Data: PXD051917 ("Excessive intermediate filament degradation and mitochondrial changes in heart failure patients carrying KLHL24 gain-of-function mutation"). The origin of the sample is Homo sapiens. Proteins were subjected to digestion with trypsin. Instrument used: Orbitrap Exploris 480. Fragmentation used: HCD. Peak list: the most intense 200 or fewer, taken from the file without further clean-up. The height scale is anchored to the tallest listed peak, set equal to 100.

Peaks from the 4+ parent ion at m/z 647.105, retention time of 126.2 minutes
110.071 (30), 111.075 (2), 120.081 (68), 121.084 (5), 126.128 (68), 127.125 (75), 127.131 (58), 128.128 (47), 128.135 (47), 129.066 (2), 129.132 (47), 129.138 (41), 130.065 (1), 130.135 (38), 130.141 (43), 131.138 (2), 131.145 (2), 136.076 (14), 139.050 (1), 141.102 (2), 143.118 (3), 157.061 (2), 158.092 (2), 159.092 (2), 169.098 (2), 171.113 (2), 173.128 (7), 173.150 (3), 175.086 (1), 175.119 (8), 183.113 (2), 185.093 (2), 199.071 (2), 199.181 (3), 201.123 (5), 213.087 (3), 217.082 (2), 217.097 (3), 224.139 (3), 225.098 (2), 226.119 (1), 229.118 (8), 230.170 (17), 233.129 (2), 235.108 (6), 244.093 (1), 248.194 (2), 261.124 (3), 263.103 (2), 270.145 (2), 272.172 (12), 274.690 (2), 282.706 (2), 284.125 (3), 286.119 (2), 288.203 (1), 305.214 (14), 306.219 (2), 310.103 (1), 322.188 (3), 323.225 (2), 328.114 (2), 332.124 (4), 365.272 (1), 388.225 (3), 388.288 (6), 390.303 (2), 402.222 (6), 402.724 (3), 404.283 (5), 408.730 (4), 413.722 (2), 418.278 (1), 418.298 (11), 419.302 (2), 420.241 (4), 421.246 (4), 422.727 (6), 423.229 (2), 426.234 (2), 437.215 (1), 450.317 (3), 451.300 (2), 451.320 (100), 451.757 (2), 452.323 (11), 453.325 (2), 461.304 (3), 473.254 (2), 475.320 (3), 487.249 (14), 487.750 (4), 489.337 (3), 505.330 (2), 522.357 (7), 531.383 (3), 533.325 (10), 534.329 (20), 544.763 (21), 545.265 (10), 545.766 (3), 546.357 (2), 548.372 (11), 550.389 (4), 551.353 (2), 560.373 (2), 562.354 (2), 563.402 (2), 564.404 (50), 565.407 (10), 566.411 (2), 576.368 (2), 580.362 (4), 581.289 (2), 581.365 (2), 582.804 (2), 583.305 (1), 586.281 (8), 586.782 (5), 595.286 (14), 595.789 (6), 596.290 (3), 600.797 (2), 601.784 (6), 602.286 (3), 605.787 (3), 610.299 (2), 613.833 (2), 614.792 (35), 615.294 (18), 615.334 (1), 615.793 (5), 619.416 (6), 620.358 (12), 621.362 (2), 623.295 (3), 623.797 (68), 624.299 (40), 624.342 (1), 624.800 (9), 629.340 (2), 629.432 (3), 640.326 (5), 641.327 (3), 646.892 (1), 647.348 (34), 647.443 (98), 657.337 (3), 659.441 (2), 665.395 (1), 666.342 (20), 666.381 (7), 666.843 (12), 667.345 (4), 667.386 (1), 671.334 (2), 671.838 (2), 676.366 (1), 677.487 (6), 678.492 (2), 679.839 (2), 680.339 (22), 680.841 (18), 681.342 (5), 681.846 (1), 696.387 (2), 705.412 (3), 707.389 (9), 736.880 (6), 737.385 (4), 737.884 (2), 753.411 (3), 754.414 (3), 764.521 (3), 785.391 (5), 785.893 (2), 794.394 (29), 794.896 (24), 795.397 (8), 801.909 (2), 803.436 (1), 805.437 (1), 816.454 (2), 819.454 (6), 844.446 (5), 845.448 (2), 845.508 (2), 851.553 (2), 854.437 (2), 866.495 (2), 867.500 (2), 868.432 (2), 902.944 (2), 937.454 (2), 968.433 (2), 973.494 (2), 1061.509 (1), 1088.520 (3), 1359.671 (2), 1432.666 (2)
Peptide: (tmtpro)-ISDSHEDTGILDFSSLLK(tmtpro) - 99%
Modifications: a TMTpro tag on the N-terminus and a TMTpro tag on K18
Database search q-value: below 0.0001
Protein match: Myosin-binding protein C, cardiac-type (MYBPC3, Q14896)
Protein positions: 283-300
Organism: Homo sapiens
Peak identities: y1 451.320, y2 564.404, y2^2+ 282.706, y3 677.487, y4 764.521, y5 851.553, b1 418.298, b2 505.330, b3 620.358, b4 707.389, b5 844.446, b5^2+ 422.727, b6 973.494, b6^2+ 487.249, b7 1088.520, b7^2+ 544.763, b8^2+ 595.286, b9^2+ 623.797, b10 1359.671, b10^2+ 680.339, b11^2+ 736.880, b12^2+ 794.394, b5-H2O^2+ 413.722, b8-H2O^2+ 586.281, b9-H2O^2+ 614.792, b10-H2O^2+ 671.334, b12-H2O^2+ 785.391, a1 390.303, a5 816.454, internal GI-CO 143.118, internal GI 171.113, internal SL-CO 173.128, internal SL-H2O 183.113, internal DT-H2O 199.071, internal SL 201.123, internal DT 217.082, internal FS-H2O 217.097, internal SH 225.098, internal LD 229.118, internal FS 235.108, internal DF 263.103, imm(H) 110.071, imm(F) 120.081, whole tag 305.214, tag reporter 126.128, tag reporter 127.125, tag reporter 127.131, tag reporter 128.128, tag reporter 128.135, tag reporter 129.132, tag reporter 129.138, tag reporter 130.135, tag reporter 130.141, tag reporter 131.138, tag reporter 131.145, imm(H) M+1 111.075, imm(F) M+1 121.084, whole tag M+1 306.219, b1 M+1 419.302, b5^2+ M+1 423.229, y1 M+1 452.323, y1 M+2 453.325, b6^2+ M+1 487.750, b7^2+ M+1 545.265, b7^2+ M+2 545.766, y2 M+1 565.407, y2 M+2 566.411, b8-H2O^2+ M+1 586.782, b8^2+ M+1 595.789, b8^2+ M+2 596.290, b9-H2O^2+ M+1 615.294, b9-H2O^2+ M+2 615.793, b3 M+1 621.362, b9^2+ M+1 624.299, b9^2+ M+2 624.800, b10-H2O^2+ M+1 671.838, y3 M+1 678.492, b10^2+ M+1 680.841, b10^2+ M+2 681.342, b10^2+ M+3 681.846, b11^2+ M+1 737.385, b11^2+ M+2 737.884, b12-H2O^2+ M+1 785.893, b12^2+ M+1 794.896, b12^2+ M+2 795.397, b5 M+1 845.448